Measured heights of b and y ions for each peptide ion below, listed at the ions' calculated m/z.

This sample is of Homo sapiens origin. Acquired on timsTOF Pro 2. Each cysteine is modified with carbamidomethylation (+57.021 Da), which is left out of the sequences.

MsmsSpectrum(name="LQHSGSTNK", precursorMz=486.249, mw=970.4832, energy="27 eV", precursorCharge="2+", x=[730.348, 261.156, 593.289, 858.406, 825.385, 379.209, 506.257], y=[1000, 747, 373, 260, 227, 80, 67], annotation=["y7", "y2", "y6", "y8", "b8", "b3", "y5"])

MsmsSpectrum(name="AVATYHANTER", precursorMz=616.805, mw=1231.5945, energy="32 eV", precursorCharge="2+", x=[590.289, 519.252, 727.348, 643.320, 343.198, 890.411, 991.459, 714.357, 1062.496, 828.400, 242.150], y=[1000, 559, 551, 500, 424, 356, 297, 237, 212, 195, 178], annotation=["y5", "y4", "y6", "b6", "b4", "y7", "y8", "b7", "y9", "b8", "b3"])

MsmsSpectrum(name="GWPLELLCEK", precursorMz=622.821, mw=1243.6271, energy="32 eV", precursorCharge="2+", x=[791.397, 1001.534, 549.270, 662.354, 904.481, 341.161, 244.108, 436.186, 583.287], y=[1000, 628, 606, 372, 365, 299, 277, 175, 161], annotation=["y6", "y8", "y4", "y5", "y7", "b3", "b2", "y3", "b5"])

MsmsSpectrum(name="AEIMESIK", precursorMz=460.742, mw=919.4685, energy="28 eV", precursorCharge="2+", x=[607.312, 720.396, 476.271, 849.439, 347.229, 445.212, 201.087], y=[1000, 833, 494, 363, 303, 268, 190], annotation=["y5", "y6", "y4", "y7", "y3", "b4", "b2"])

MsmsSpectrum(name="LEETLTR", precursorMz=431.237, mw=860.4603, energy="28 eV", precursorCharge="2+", x=[619.341, 748.384, 490.298, 389.251, 243.134, 473.224, 276.167, 372.177, 687.356], y=[1000, 557, 375, 113, 106, 67, 59, 15, 13], annotation=["y5", "y6", "y4", "y3", "b2", "b4", "y2", "b3", "b6"])

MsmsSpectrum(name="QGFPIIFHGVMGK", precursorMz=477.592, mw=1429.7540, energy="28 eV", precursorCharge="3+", x=[491.265, 628.324, 314.665, 549.810, 335.175, 434.243, 444.742, 333.156, 543.293, 651.855, 888.476, 642.832, 501.284, 388.200, 430.208, 1001.560, 204.134, 775.392, 623.344, 656.377], y=[1000, 839, 440, 411, 375, 363, 357, 351, 339, 322, 310, 298, 292, 280, 274, 256, 202, 190, 179, 137], annotation=["y5", "y6", "y6(2+)", "y10(2+)", "y3", "y4", "y8(2+)", "b3", "b5", "y12(2+)", "y8", "b12(2+)", "y9(2+)", "y7(2+)", "b4", "y9", "y2", "y7", "y11(2+)", "b6"])

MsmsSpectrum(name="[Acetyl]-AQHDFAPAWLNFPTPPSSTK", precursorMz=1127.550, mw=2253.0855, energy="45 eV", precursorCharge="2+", x=[616.330, 712.305, 519.277, 494.199, 814.430], y=[1000, 857, 592, 204, 204], annotation=["y6", "b6", "y5", "b4", "y8"])

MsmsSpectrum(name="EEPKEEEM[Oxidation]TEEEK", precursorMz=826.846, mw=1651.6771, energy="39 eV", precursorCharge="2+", x=[635.288, 484.240, 613.283, 259.092, 782.324, 534.241, 276.155, 405.198, 1040.409, 1169.451, 1248.494], y=[1000, 702, 672, 657, 627, 358, 343, 313, 179, 164, 149], annotation=["y5", "b4", "b5", "b2", "y6", "y4", "y2", "y3", "y8", "y9", "b10"])

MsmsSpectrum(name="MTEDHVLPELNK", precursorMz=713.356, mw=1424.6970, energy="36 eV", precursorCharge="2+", x=[614.224, 261.156, 600.335, 826.376, 1165.556, 713.292, 477.165, 812.488, 374.240, 503.282, 949.547, 713.419, 1052.472, 1064.573], y=[1000, 952, 733, 552, 524, 381, 362, 324, 267, 238, 229, 209, 200, 95], annotation=["b5", "y2", "y5", "b7", "b10", "b6", "b4", "y7", "y3", "y4", "y8", "y6", "b9", "y9"])

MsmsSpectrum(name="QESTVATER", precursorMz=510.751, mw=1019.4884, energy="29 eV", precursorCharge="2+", x=[476.246, 763.394, 575.315, 676.362, 405.209, 345.140, 892.437, 304.162, 545.257, 258.108, 446.188, 846.384], y=[1000, 645, 576, 456, 420, 118, 114, 103, 71, 63, 18, 18], annotation=["y4", "y7", "y5", "y6", "y3", "b3", "y8", "y2", "b5", "b2", "b4", "b8"])